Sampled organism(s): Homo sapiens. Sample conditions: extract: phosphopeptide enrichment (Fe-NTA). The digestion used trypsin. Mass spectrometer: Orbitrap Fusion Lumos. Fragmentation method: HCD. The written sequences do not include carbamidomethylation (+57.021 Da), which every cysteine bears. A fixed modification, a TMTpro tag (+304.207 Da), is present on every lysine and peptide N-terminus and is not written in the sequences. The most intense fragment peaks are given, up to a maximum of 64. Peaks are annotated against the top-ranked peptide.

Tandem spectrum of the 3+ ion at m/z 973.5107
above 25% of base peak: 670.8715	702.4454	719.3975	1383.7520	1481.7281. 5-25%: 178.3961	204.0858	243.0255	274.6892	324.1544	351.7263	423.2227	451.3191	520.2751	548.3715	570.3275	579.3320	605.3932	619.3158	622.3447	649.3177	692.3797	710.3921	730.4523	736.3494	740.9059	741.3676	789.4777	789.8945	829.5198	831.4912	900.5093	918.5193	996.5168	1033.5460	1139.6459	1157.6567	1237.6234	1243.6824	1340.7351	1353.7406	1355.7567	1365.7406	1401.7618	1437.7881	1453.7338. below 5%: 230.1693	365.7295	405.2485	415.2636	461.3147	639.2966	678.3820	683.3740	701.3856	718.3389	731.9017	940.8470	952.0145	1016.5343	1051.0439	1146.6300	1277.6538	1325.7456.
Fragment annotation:
y11++	719.40
y4	702.45
b11-H3PO4	1383.75
y10++	670.87
b11	1481.73
y2	548.37
y9	1243.68
y10	1340.74
b11-H3PO4++	692.38
y5	789.48
y11	1437.79
b12-H3PO4++	740.91
y3	605.39
b11++	741.37
y6	918.52
int(PPPLD)	520.28
b4-H3PO4	730.45
b9-H3PO4	1157.66
y7	1033.55
b5-H3PO4	829.52
b12++	789.89
y4++	351.73
y1	451.32
int(PPLD)	423.22
b9-H2O	1237.62
b9-H2O++	619.32
int(PEP)	324.15
y2++	274.69
y9++	622.34
b9-H3PO4++	579.33
y6-H2O	900.51
a11	1453.73
y17++	996.52
y11-H2O++	710.39
int(PPPLDE)	649.32
b4-H3PO4++	365.73
int(PPLDES)	639.30
int(PPPL)	405.25
b16-H3PO4++	952.01
prec-H3PO4+++	940.85
b5-H3PO4++	415.26
b1	461.31
y8	1146.63
ID: RLSS[Phospho]VSGPSPEPPPLDESPGPK - 0.55 or RLS[Phospho]SVSGPSPEPPPLDESPGPK - 0.45
Localization is not certain.
Protein's organism: Homo sapiens | Neutral mass: 2917.510 Da